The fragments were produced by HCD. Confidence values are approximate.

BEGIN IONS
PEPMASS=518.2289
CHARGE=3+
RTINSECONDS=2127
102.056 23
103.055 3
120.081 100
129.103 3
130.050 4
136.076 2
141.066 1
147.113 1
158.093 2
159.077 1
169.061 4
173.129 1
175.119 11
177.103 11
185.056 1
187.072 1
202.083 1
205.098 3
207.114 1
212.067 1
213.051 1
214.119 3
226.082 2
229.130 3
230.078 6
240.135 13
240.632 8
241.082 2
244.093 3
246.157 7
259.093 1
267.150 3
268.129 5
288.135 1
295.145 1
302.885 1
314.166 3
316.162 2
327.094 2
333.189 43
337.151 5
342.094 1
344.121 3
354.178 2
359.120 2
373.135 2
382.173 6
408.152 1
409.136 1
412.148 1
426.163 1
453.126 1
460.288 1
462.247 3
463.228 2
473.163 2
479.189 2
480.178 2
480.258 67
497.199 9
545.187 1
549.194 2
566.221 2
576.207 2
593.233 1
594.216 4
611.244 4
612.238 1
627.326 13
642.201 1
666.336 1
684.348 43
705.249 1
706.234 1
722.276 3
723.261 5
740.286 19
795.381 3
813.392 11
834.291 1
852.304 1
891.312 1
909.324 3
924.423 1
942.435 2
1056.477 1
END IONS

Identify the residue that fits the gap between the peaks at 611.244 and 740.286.
The spacing comes out at 129.042. That corresponds to glutamate (E), residue mass 129.043.

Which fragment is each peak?
m/z 175.119: y(1)
m/z 246.157: y(2)
m/z 333.189: y(3)
m/z 480.258: y(4)
m/z 240.632: y(4)++
m/z 627.326: y(5)
m/z 314.166: y(5)++
m/z 684.348: y(6)
m/z 813.392: y(7)
m/z 942.435: y(8)
m/z 1056.477: y(9)
m/z 169.061: b(2)
m/z 268.129: b(3)
m/z 382.173: b(4)
m/z 497.199: b(5)
m/z 611.244: b(6)
m/z 740.286: b(7)
m/z 158.093: y(1)-NH3
m/z 229.130: y(2)-NH3
m/z 316.162: y(3)-NH3
m/z 462.247: y(4)-H2O
m/z 463.228: y(4)-NH3
m/z 666.336: y(6)-H2O
m/z 795.381: y(7)-H2O
m/z 924.423: y(8)-H2O
m/z 479.189: b(5)-H2O
m/z 480.178: b(5)-NH3
m/z 593.233: b(6)-H2O
m/z 594.216: b(6)-NH3
m/z 722.276: b(7)-H2O
m/z 723.261: b(7)-NH3
m/z 852.304: b(8)-NH3
m/z 909.324: b(9)-NH3
m/z 141.066: a(2)
m/z 240.135: a(3)
m/z 354.178: a(4)
m/z 159.077: internal-SA
m/z 177.103: internal-GF-CO
m/z 187.072: internal-EG
m/z 202.083: internal-ND-CO
m/z 205.098: internal-GF
m/z 214.119: internal-VN
m/z 226.082: internal-NE-H2O
m/z 230.078: internal-ND
m/z 241.082: internal-EE-H2O
m/z 244.093: internal-NE
m/z 259.093: internal-EE
m/z 267.150: internal-FF-CO
m/z 295.145: internal-FF
m/z 344.121: internal-NDN
m/z 359.120: internal-DNE
m/z 373.135: internal-NEE
m/z 473.163: internal-NDNE
m/z 102.056: immonium E
m/z 120.081: immonium F

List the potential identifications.
[Gln->pyro-Glu]-QGVNDNEEGFFSAR
Confidence: 99%

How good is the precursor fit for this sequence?
The error is +3.8 ppm, given a calculated m/z of 518.2269.